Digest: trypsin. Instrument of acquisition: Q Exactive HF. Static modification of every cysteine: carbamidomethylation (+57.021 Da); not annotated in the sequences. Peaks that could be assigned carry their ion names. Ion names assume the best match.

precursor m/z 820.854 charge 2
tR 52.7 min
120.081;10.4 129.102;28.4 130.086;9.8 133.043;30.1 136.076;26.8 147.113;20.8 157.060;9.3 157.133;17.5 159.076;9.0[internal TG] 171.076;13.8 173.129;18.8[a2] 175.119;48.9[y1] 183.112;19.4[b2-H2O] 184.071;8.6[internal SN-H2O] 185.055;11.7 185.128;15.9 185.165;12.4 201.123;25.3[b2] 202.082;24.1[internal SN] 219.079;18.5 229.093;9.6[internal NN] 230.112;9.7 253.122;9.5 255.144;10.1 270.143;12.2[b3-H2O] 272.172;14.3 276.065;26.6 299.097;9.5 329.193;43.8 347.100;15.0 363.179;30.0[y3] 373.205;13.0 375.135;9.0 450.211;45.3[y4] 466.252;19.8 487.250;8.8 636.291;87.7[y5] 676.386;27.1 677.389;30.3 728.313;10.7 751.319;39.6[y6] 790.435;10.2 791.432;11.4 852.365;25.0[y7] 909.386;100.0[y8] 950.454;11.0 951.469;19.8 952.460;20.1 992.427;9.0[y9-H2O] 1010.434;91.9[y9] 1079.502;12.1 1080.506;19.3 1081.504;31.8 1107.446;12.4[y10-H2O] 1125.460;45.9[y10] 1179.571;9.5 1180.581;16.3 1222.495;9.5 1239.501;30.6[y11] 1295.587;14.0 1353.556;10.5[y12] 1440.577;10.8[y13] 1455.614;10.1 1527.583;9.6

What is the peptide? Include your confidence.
{"LSSNNDTGTDWSGMR": "99%"}
Probably mixed in: IACDVECNPLHGPR (2+), giving b2 185.128, y2 272.172, y3 329.193, y4 466.252, y6 676.386, y7 790.435, y8 950.454, y9 1079.502